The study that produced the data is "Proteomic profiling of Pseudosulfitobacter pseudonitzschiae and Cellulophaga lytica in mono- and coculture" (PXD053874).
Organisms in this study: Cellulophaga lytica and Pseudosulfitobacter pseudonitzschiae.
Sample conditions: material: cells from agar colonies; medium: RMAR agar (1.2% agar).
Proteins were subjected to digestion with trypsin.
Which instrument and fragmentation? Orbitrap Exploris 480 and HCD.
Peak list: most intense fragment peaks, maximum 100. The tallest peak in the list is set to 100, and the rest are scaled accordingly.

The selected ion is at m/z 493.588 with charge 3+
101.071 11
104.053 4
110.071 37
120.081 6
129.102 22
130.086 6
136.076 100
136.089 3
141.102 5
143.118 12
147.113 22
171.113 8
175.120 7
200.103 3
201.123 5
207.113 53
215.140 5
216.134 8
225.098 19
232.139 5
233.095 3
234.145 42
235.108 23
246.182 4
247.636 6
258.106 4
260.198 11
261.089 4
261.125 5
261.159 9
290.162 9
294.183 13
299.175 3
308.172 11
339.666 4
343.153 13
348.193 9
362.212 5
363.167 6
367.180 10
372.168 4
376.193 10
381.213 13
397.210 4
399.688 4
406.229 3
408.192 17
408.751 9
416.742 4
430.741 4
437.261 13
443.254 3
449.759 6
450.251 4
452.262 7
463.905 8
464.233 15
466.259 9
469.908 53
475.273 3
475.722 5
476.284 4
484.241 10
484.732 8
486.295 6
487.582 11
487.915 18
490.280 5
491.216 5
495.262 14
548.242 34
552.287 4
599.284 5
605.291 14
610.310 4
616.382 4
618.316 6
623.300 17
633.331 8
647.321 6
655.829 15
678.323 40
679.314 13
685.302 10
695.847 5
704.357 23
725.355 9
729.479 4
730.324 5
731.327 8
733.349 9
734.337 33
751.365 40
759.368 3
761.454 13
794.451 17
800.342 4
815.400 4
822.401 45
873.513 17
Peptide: APLRLQDHGDNSR
Probability: 99%
Molecular formula: C60H99N23O21
Theoretical neutral mass: 1477.7386 Da
Share of listed intensity explained: 24%
Cleavages seen: 8 of 12
Protein: 3-keto-alpha-glucoside-1,2-lyase/3-keto-2-hydroxy-glucal hydratase domain-containing protein (Celly_1661, F0RAS9)
Residues: 246-258
Species: Cellulophaga lytica
Measured neutral mass: 1477.742 Da
Labelled peaks:
ion	m/z
imm. Q	101.071
imm. H	110.071
a2	141.102
y1	175.120
y6++	343.153
y3	376.193
b8++	466.259
y12+++	469.908
parent-H2O+++	487.582
parent-NH3+++	487.915
y4	491.216
y5	548.242
b10++	552.287
y10++	599.284
y11-NH3++	647.321
y11++	655.829
y6	685.302
y12-NH3++	695.847
y12++	704.357
b7	794.451
Likely interfering peptide: YAQEPYSK (2+, m/z 493.23): y1 147.113, y2 234.145, b2 235.108, b3 363.167, y3 397.210, y5 623.300, y6 751.365, y7 822.401